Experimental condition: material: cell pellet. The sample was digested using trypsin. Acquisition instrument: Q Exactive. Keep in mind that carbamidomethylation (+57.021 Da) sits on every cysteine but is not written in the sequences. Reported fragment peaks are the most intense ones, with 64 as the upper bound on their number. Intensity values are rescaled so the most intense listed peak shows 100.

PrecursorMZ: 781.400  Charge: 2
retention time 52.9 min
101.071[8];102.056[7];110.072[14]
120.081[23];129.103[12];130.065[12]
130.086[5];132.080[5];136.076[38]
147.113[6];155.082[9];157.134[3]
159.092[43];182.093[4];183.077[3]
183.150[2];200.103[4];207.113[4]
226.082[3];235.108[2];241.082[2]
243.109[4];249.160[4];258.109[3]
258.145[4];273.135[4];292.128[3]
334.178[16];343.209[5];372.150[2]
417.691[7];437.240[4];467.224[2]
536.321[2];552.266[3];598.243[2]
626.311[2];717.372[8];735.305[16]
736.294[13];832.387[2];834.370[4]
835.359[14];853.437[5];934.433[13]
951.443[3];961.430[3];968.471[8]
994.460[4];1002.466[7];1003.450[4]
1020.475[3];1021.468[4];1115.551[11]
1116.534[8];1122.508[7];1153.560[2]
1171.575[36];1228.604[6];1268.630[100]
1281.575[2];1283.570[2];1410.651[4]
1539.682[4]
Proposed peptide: IGYLFDTSEFNKK
Posterior probability: 0.99
Modifications: none
Theoretical neutral mass: 1560.7824 Da
Intensity explained: 22%
Cleavages seen: 5 of 12
From protein: Polysaccharide deacetylase (TPHV1_420004, A0A0B7GW43)
Precursor neutral mass: 1560.785 Da
Matched peaks: 147.113 y1, 536.321 y4, 853.437 y7, 968.471 y8, 334.178 b3, 129.103 y1-18, 130.086 y1-17, 951.443 y8-17, 102.056 imm E, 120.081 imm F, 136.076 imm Y